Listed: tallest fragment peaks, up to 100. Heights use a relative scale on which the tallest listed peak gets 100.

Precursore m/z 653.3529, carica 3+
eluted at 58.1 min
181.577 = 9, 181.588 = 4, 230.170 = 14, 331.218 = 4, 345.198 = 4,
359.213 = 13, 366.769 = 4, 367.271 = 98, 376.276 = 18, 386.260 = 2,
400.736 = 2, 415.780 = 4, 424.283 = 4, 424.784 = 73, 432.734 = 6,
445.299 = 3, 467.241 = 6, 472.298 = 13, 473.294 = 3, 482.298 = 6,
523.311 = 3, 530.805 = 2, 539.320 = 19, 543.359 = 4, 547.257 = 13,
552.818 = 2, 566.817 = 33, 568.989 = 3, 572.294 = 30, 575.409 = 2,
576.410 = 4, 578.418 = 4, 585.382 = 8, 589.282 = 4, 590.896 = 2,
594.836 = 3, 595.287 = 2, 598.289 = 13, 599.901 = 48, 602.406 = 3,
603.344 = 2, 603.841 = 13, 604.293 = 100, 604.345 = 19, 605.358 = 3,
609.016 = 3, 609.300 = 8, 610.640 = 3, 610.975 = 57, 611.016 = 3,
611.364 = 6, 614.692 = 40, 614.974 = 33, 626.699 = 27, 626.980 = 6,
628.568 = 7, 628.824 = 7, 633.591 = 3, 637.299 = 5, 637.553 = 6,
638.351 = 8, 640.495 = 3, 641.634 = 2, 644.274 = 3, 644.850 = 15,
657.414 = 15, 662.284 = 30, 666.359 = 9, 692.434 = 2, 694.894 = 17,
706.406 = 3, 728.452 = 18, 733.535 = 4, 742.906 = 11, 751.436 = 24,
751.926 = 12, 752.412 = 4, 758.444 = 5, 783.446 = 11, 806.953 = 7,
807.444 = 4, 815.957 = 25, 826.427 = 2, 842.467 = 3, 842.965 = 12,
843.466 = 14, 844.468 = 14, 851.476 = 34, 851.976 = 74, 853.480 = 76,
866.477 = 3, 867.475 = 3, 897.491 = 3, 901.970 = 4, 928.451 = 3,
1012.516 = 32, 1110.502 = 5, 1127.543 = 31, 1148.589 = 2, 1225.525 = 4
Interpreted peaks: 230.170 [tag ion]; 331.218 [a1]; 359.213 [b1]; 367.271 [y2++]; 376.276 [y1]; 415.780 [y3-H2O++]; 424.784 [y3++]; 472.298 [b2]; 473.294 [y4-H2O++]; 482.298 [y4++]; 530.805 [y5-NH3++]; 539.320 [y5++]; 585.382 [b3]; 594.836 [y6-H2O++]; 603.841 [y6++]; 638.351 [y7-H3PO4++]; 694.894 [y8-H3PO4++]; 733.535 [y2]; 742.906 [b9-H3PO4++]; 751.436 [y9-H3PO4++]; 783.446 [b5-H3PO4]; 897.491 [b6-H3PO4]; 1012.516 [b7-H3PO4]; 1110.502 [b7]; 1127.543 [b8-H3PO4]; 1225.525 [b8]
Top hit: (+229.16)-EIIS(+79.97)ENDDK(+229.16)K(+229.16)
P(correct): 99%
Modified residues: a TMT 6/10/11-plex tag on the N-terminus, phosphorylation on S4, a TMT 6/10/11-plex tag on K9 and a TMT 6/10/11-plex tag on K10; Elemental formula: C73[13C]12H144N16[15N]3O30P; Theoretical neutral mass: 1957.0378 Da; Mass error: -0.5 ppm; Cleavages seen: 9 of 9; Source protein: Uncharacterized protein (PF3D7_1451200, Q8IKW4); Protein positions: 164-173; Species: Plasmodium falciparum; Neutral mass: 1957.037 Da

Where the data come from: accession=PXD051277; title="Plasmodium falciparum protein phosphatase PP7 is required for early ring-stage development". Taxonomy: Plasmodium falciparum 3D7. Conditions of this sample: strain: 3D7 DiCre PP7-HA:loxP; material: schizonts (saponin-lysed parasite pellet); medium: RPMI 1640 with Albumax II in human erythrocytes; extract: SMOAC phosphopeptide enrichment, basic reversed-phase fractionation; tmt channels: vehicle (DMSO) vs rapamycin-induced PP7 disruption, 5 each; fraction: fraction 4. Protease: trypsin. Setup: Orbitrap Eclipse, CID.